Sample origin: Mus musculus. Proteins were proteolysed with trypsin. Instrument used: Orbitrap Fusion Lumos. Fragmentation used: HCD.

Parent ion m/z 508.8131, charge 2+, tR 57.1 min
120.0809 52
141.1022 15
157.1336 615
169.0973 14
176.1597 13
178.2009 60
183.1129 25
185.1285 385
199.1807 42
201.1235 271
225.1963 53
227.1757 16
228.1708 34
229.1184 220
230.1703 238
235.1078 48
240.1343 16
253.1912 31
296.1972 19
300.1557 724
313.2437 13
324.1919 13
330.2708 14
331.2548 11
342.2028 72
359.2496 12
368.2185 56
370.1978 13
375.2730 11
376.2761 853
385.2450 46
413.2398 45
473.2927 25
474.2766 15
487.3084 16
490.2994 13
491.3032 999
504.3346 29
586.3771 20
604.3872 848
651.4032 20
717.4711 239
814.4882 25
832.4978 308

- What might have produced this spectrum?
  {"ALDLLDK(+229.16)": 0.98}

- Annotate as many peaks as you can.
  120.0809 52 none
141.1022 15 none
157.1336 615 a2
169.0973 14 none
176.1597 13 none
178.2009 60 none
183.1129 25 none
185.1285 385 b2
199.1807 42 int. LL-CO
201.1235 271 int. LD-CO
225.1963 53 none
227.1757 16 int. LL
228.1708 34 none
229.1184 220 int. LD
230.1703 238 cleaved tag
235.1078 48 none
240.1343 16 none
253.1912 31 none
296.1972 19 none
300.1557 724 b3
313.2437 13 none
324.1919 13 none
330.2708 14 none
331.2548 11 none
342.2028 72 int. LDL
359.2496 12 y1-NH3
368.2185 56 none
370.1978 13 none
375.2730 11 none
376.2761 853 y1
385.2450 46 a4
413.2398 45 b4
473.2927 25 y6++
474.2766 15 y2-NH3
487.3084 16 none
490.2994 13 none
491.3032 999 y2
504.3346 29 none
586.3771 20 y3-H2O
604.3872 848 y3
651.4032 20 none
717.4711 239 y4
814.4882 25 y5-H2O
832.4978 308 y5

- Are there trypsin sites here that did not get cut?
  No.

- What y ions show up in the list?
  y1, y2, y3, y4, y5 and y6.